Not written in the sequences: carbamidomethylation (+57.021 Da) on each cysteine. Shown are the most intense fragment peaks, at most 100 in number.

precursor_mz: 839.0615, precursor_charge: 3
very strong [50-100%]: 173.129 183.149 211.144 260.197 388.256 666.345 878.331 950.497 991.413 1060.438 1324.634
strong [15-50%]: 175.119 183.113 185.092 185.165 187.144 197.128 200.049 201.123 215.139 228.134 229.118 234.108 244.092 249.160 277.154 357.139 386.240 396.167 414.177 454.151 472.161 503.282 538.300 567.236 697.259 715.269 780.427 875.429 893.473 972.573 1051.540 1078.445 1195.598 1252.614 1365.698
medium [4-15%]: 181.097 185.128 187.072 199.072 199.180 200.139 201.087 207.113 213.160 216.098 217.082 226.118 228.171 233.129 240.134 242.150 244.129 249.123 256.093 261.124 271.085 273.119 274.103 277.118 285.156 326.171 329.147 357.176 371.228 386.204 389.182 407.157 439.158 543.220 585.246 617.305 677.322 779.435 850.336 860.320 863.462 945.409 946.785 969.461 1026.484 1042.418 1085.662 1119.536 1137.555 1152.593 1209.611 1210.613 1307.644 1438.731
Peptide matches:
1) EFHEGDYISIDGTTGNIYDGAIK: 0.99
Modifications: none
Explained intensity: 41%
Cleavages seen: 18 of 22
Protein: Pyruvate, phosphate dikinase (ppdK, A0AAQ2UFV3)
Protein positions: 492-514
Taxon: Roseburia intestinalis
Residues the ladder does not order: E1-F2, G5-D6, G20-A21, I22-K23
Peak assignments: b9-H2O at 1060.44, y13 at 1324.63, b7 at 878.33, y4 at 388.26, y2 at 260.20, y9 at 950.50, y6 at 666.35, b8 at 991.41, b9 at 1078.45, y10 at 1051.54, b6-H2O at 697.26, b6 at 715.27, b3 at 414.18, y8 at 893.47, y5 at 503.28, internal DGA at 244.09, b3-H2O at 396.17, b4 at 543.22, internal TGN at 273.12, internal GNI at 285.16, y12 isotope at 1210.61, internal DGT-H2O at 256.09, y7 at 779.44, internal DGT at 274.10, b7-H2O at 860.32, internal HEGD at 439.16, internal YDGA at 407.16, a7 at 850.34, internal GAI at 242.15, y11 at 1152.59, y4-NH3 at 371.23, a2 at 249.12, y12 at 1209.61, b2 at 277.12, internal TGNI at 386.20, internal DGAI at 357.18

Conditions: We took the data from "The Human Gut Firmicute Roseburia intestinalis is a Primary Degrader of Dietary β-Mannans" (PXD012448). The biological material was derived from Roseburia intestinalis L1-82. Mid-exponential cultures; bead-beating lysis, TCA precipitation, SDS-PAGE cut into five slices, in-gel tryptic digestion, C18 ZipTip desalting; nanoLC-MS/MS on Q Exactive; MaxQuant label-free quantification. Recorded for this sample: strain: L1-82; genome: PRJNA30005; medium: YCFA with 0.5% acetylated galactoglucomannan; time: mid-exponential phase. Enzyme: trypsin. Instrument: Q Exactive (fragmentation by HCD).